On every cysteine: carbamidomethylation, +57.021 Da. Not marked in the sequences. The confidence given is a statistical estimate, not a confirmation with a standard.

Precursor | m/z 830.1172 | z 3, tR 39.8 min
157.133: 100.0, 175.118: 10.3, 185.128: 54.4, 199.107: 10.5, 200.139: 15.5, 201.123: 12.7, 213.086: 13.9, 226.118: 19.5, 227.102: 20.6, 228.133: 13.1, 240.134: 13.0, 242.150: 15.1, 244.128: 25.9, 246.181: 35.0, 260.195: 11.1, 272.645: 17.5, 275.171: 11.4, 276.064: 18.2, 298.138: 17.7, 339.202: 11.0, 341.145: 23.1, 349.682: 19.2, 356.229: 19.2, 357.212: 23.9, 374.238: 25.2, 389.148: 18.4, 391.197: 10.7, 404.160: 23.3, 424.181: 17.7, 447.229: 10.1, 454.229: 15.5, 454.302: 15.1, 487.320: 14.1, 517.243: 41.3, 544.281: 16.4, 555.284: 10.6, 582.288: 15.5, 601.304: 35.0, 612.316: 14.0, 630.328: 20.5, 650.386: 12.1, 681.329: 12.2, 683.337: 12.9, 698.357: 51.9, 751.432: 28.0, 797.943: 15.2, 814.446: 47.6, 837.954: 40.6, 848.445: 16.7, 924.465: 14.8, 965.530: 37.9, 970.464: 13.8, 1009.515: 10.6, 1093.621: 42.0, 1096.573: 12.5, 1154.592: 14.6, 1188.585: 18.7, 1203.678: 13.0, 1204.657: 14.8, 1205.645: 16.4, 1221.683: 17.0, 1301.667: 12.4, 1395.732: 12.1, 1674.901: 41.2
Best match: AIICDKLPENIQKDVTYIQVK
Certainty: 99%
Calculated mass: 2487.3407 Da
Precursor mass error: -4.4 ppm
Intensity explained: 63%
Backbone bonds with an ion: 11 of 20
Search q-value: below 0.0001
Organism: Flavobacterium johnsoniae
Precursor neutral mass: 2487.330 Da
Peak identities:
* 157.133 = a2
* 185.128 = b2
* 199.107 = PE-CO internal
* 200.139 = NI-CO internal
* 201.123 = VT internal
* 227.102 = PE internal
* 228.133 = NI internal
* 242.150 = IQ internal
* 244.128 = DK internal
* 246.181 = y2
* 276.064 = CD internal
* 341.145 = PEN internal
* 356.229 = y3-H2O
* 357.212 = y3-NH3
* 374.238 = y3
* 389.148 = ICD internal
* 404.160 = CDK internal
* 454.229 = LPEN internal
* 487.320 = y4
* 517.243 = ICDK internal
* 582.288 = PENIQ internal
* 650.386 = y5
* 751.432 = y6
* 814.446 = b7
* 837.954 = y14^2
* 965.530 = y8
* 1093.621 = y9
* 1154.592 = b10
* 1203.678 = y10-H2O
* 1204.657 = y10-NH3
* 1221.683 = y10
* 1395.732 = b12
* 1674.901 = y14

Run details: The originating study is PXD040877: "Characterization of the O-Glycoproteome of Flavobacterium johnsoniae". The analysed material came from Flavobacterium johnsoniae UW101. Sample conditions: strain: UW101; extract: SDS-PAGE gel bands, trypsin digest. The proteins had been digested by trypsin. MS used: Orbitrap Fusion Lumos.